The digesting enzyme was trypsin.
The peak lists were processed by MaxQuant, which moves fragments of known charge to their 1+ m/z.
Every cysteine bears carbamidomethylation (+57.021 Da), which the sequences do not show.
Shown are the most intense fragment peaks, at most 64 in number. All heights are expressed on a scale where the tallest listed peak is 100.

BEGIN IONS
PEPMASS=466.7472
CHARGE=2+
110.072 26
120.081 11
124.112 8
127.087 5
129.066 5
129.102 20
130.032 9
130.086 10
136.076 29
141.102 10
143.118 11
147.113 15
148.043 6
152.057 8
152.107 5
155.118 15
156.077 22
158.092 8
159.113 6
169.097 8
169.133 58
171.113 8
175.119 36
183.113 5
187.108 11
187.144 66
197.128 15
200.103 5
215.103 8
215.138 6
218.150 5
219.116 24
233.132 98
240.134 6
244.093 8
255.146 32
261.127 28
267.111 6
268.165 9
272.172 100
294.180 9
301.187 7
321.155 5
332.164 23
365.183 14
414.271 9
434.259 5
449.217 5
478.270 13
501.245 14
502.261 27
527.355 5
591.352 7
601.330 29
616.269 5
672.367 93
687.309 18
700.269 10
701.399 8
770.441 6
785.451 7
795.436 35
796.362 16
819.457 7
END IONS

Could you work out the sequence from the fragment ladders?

Given a precursor m/z of 466.7472 and a charge of 2+, the neutral mass equals 931.480 Da.

y series from the C-terminal end, starting value H2O + H+ (19.018):
y1 175.119: +156.101 = R
y2 272.172: +97.053 = P
y4 502.261: +230.089 = a gap that may be E + T, or M + V (this step gives no order)
y5 601.330: +99.069 = V
y6 672.367: +71.037 = A
y7 785.451: +113.084 = L/I
What is left from the last y ion to MH+: 147.04 = M(+15.99)

b ions, from the N-terminus, starting at a proton (1.007):
b2 261.127: +260.120 = a gap that may be L/I + M(+15.99), or P + Y (this step gives no order)
b3 332.164: +71.037 = A

These steps get as far as M(ox)LAV[230.089 Da]PR, leaving the gaps open. Read L as L or I.

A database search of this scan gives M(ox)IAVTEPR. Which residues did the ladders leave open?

230.089: TE, 230.090 by calculation
Total: 931.480 Da calculated, 931.480 Da from the precursor.

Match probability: 0.99
Peak labels:
143.118 int. AV-CO
158.092 y1-NH3
171.113 int. AV
175.119 y1
197.128 b2-CH4SO
233.132 a2
255.146 y2-NH3
261.127 b2
268.165 b3-CH4SO
272.172 y2
332.164 b3
502.261 y4
601.330 y5
672.367 y6
785.451 y7